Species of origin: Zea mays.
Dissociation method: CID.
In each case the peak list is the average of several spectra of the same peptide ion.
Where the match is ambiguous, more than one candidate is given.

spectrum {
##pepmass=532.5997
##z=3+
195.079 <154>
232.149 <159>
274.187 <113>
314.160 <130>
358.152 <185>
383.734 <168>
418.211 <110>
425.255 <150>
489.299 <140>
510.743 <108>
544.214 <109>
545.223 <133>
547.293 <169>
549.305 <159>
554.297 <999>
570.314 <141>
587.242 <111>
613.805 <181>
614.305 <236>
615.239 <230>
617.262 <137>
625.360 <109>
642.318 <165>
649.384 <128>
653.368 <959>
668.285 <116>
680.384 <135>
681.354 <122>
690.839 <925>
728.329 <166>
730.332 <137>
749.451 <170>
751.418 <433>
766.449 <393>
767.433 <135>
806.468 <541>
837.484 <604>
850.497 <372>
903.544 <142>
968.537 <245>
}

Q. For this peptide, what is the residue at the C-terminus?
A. R (arginine).

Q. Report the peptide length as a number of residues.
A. Peptide length = 15 residues.

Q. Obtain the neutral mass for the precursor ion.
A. By the relation M = (m/z − 1.00728) × 3, M is 1594.777 Da.

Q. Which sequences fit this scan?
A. AGSPGEEMALVEHLR, near certain

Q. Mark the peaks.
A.
| m/z | ion |
|---|---|
| 425.255 | y(3) |
| 554.297 | y(4) |
| 653.368 | y(5) |
| 766.449 | y(6) |
| 383.734 | y(6)++ |
| 837.484 | y(7) |
| 968.537 | y(8) |
| 613.805 | y(10)++ |
| 642.318 | y(11)++ |
| 690.839 | y(12)++ |
| 615.239 | PGEEMA internal |
| 614.305 | y(10)++ isotope |

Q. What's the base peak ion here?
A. The signal at m/z 554.297 corresponds to y(4), namely the last 4 residues (EHLR), charge 1+.